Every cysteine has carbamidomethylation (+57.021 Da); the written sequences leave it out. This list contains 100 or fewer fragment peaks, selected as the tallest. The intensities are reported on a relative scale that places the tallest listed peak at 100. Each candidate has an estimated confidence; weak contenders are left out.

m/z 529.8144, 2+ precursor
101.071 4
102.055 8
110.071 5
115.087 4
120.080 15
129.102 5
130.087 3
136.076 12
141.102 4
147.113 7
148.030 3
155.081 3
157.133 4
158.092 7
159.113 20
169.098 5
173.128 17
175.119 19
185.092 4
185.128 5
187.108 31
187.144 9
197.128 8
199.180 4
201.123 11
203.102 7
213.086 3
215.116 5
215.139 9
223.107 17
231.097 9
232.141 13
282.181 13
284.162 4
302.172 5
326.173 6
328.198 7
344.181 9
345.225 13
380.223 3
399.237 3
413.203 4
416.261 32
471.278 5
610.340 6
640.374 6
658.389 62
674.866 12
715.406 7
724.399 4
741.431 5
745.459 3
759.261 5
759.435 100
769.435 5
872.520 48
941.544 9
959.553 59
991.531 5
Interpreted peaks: {"y1 +R": 175.119, "y2 +G": 232.141, "y3 +L": 345.225, "y4 +A": 416.261, "y6 +EL": 658.389, "y7 +T": 759.435, "y7^2": 380.223, "y8 +L": 872.520, "y9 +S": 959.553, "b2 +VS": 187.108, "y1-17": 158.092, "y2-17": 215.116, "y3-17": 328.198, "y4-17": 399.237, "y6-18": 640.374, "y7-18": 741.431, "y9-18": 941.544, "y9-18^2": 471.278, "b2-18": 169.098, "b3-18": 282.181, "a2": 159.113, "internal LA-28": 157.133, "internal SL-28": 173.128, "internal LA": 185.128, "internal LT-28": 187.144, "internal LT-18": 197.128, "internal SL": 201.123, "internal TE-28": 203.102, "internal TE-18": 213.086, "internal LT": 215.139, "internal TE": 231.097, "internal SLT-18": 284.162, "internal SLT": 302.172, "internal LTE-18": 326.173, "internal LTE": 344.181, "imm. E": 102.055}
Rank 1: VSLTELALGR (confident, 99%)
Mods: none
Theoretical neutral mass: 1057.6132 Da
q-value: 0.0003
Precursor neutral mass: 1057.614 Da
Order taken from the database: E5-L6

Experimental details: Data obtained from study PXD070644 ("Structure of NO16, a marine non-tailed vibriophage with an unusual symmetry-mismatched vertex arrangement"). The study covers Vibrio anguillarum and Elsinorevirus NO16. Recorded for this sample: material: SDS-PAGE gel band (60 kDa) of purified phage preparation; extract: in-gel trypsin digestion. Digestion: trypsin. MS2 spectra: HCD, acquired on Orbitrap Exploris 240.